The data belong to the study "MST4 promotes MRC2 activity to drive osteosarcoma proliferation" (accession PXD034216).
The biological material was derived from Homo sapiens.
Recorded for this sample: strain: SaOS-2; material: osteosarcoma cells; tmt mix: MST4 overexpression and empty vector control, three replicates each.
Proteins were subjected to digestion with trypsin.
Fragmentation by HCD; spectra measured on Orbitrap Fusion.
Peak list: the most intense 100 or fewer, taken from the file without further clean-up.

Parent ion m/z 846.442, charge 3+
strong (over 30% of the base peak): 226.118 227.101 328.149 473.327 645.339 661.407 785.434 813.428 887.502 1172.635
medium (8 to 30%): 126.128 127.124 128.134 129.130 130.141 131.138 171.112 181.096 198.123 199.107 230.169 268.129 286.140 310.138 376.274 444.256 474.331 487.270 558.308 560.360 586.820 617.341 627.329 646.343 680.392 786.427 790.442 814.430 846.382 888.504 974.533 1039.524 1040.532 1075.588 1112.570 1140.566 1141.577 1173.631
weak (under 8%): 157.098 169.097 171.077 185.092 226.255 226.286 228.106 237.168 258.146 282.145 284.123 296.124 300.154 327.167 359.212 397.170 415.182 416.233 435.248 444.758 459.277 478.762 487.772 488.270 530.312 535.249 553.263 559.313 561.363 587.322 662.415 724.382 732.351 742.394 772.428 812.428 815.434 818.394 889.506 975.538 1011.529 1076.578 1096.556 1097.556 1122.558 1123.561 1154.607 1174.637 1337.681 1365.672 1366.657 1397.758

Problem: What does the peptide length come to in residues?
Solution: 21 residues in total.

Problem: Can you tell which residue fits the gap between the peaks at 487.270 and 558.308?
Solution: Gap 71.038: alanine (A), residue mass 71.037.

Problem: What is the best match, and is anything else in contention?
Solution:
1) (+229.16)-EGAASPAPETPQPTSPETSPK(+229.16), probability 0.99

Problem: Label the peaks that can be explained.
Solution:
| m/z | ion |
|---|---|
| 126.128 | tag reporter |
| 127.124 | tag reporter |
| 128.134 | tag reporter |
| 129.130 | tag reporter |
| 130.141 | tag reporter |
| 131.138 | tag reporter |
| 157.098 | int. SP-CO |
| 169.097 | int. PA |
| 171.112 | int. TP-CO |
| 181.096 | int. TP-H2O |
| 185.092 | int. SP |
| 198.123 | int. PQ-CO |
| 199.107 | int. TP |
| 226.118 | int. PQ |
| 227.101 | int. PE |
| 228.106 | int. PE isotope |
| 230.169 | cleaved tag |
| 237.168 | y2^2+ |
| 268.129 | int. PTS-H2O |
| 286.140 | int. PTS |
| 310.138 | int. PET-H2O |
| 327.167 | int. TPQ |
| 328.149 | int. PET |
| 359.212 | b1 |
| 376.274 | y1 |
| 415.182 | int. TSPE |
| 416.233 | b2 |
| 435.248 | y6-H2O^2+ |
| 444.256 | y6^2+ |
| 444.758 | y6^2+ isotope |
| 459.277 | a3 |
| 473.327 | y2 |
| 474.331 | y2 isotope |
| 478.762 | y7-H2O^2+ |
| 487.270 | b3 |
| 488.270 | b3 isotope |
| 530.312 | a4 |
| 553.263 | int. PETPQ |
| 558.308 | b4 |
| 559.313 | b4 isotope |
| 560.360 | y3 |
| 561.363 | y3 isotope |
| 586.820 | y9^2+ |
| 587.322 | y9^2+ isotope |
| 617.341 | a5 |
| 627.329 | b5-H2O |
| 645.339 | b5 |
| 646.343 | b5 isotope |
| 661.407 | y4 |
| 662.415 | y4 isotope |
| 724.382 | b6-H2O |
| 742.394 | b6 |
| 785.434 | a7 |
| 790.442 | y5 |
| 813.428 | b7 |
| 814.430 | b7 isotope |
| 815.434 | b7 2nd isotope |
| 887.502 | y6 |
| 888.504 | y6 isotope |
| 889.506 | y6 2nd isotope |
| 974.533 | y7 |
| 975.538 | y7 isotope |
| 1011.529 | a9 |
| 1039.524 | b9 |
| 1040.532 | b9 isotope |
| 1075.588 | y8 |
| 1112.570 | a10 |
| 1122.558 | b10-H2O |
| 1123.561 | b10-H2O isotope |
| 1140.566 | b10 |
| 1141.577 | b10 isotope |
| 1172.635 | y9 |
| 1173.631 | y9 isotope |
| 1174.637 | y9 2nd isotope |
| 1337.681 | a12 |
| 1365.672 | b12 |

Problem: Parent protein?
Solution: Coiled-coil domain-containing protein 9 (CCDC9, Q9Y3X0), residues 372 to 392.

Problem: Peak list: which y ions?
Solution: y1, y2, y3, y4, y5, y6, y7, y8 and y9.

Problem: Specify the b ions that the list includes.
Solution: b1, b2, b3, b4, b5, b6, b7, b9, b10 and b12.

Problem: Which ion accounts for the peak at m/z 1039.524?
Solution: The m/z 1039.524 peak is b9, meaning the first 9 residues (EGAASPAPE), charge 1+.